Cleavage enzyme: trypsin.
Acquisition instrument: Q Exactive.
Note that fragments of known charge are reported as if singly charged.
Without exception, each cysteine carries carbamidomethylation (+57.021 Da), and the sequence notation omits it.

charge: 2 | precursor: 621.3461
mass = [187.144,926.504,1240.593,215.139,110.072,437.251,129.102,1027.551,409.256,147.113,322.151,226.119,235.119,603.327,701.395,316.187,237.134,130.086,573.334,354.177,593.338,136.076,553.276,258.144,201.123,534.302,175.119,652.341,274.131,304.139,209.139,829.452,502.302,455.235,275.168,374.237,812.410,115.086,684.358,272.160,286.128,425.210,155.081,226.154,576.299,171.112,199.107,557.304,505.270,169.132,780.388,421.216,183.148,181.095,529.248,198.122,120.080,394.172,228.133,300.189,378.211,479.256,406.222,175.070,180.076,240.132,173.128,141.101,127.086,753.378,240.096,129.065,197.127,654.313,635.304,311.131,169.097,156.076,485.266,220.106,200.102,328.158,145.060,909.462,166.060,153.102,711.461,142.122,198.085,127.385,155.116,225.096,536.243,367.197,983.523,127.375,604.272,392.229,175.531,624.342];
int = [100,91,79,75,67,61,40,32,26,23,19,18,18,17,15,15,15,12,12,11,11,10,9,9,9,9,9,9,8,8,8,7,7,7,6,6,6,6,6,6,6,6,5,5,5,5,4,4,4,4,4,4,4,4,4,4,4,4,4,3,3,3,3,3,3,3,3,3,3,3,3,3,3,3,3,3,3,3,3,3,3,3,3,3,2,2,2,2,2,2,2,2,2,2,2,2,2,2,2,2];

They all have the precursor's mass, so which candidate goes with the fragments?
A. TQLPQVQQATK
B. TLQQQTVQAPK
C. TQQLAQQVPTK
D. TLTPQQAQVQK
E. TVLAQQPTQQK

D
Matched ions (b and y): 1 for A, 3 for B, 1 for C, 11 for D and 3 for E.

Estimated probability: 99%
Ion assignments: 129.102: y1-H2O, 130.086: y1-NH3, 147.113: y1, 171.112: int. TP-CO, 181.095: int. TP-H2O, 187.144: a2, 197.127: b2-H2O, 198.122: int. PQ-CO, 199.107: int. TP, 200.102: int. QA, 215.139: b2, 226.119: int. PQ, 228.133: int. QV, 258.144: y2-NH3, 275.168: y2, 316.187: b3, 354.177: int. PQQ, 374.237: y3, 485.266: y4-NH3, 502.302: y4, 505.270: y9-H2O²⁺, 553.276: int. PQQAQ, 573.334: y5, 652.341: int. PQQAQV, 701.395: y6, 829.452: y7, 926.504: y8, 1027.551: y9